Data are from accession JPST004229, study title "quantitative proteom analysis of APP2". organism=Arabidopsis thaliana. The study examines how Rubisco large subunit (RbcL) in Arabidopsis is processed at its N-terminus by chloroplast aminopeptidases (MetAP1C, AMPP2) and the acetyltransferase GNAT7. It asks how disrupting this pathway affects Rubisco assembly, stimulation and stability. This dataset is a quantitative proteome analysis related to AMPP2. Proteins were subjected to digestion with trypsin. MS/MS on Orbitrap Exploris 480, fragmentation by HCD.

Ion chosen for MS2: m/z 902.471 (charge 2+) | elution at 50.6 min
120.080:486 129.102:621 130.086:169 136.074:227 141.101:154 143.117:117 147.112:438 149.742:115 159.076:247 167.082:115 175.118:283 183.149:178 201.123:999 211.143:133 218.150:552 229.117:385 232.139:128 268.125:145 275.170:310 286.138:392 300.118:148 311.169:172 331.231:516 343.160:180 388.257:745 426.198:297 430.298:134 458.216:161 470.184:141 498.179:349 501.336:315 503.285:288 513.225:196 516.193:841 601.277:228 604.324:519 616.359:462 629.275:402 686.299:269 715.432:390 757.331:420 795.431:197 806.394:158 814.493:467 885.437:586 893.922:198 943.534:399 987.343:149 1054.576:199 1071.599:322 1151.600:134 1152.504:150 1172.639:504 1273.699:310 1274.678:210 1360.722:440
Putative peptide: DLGGTSTTQEVVDAVIAK, 99%
PTMs: none | Formula: C76H130N20O30 | Calculated monoisotopic mass: 1802.9262 Da | Explained intensity: 51% | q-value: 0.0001 | Source protein: Isocitrate dehydrogenase [NAD] regulatory subunit 1, mitochondrial (IDH1, Q8LFC0) | Residues: 348-365 | Order taken from the database: D1-L2
Labelled peaks:
| m/z | ion |
|---|---|
| 147.112 | y1 |
| 218.150 | y2 |
| 331.231 | y3 |
| 430.298 | y4 |
| 501.336 | y5 |
| 616.359 | y6 |
| 715.432 | y7 |
| 814.493 | y8 |
| 943.534 | y9 |
| 1071.599 | y10 |
| 1172.639 | y11 |
| 1273.699 | y12 |
| 1360.722 | y13 |
| 229.117 | b2 |
| 286.138 | b3 |
| 343.160 | b4 |
| 129.102 | y1-H2O |
| 130.086 | y1-NH3 |
| 1054.576 | y10-NH3 |
| 268.125 | b3-H2O |
| 426.198 | b5-H2O |
| 513.225 | b6-H2O |
| 201.123 | a2 |
| 159.076 | int GT |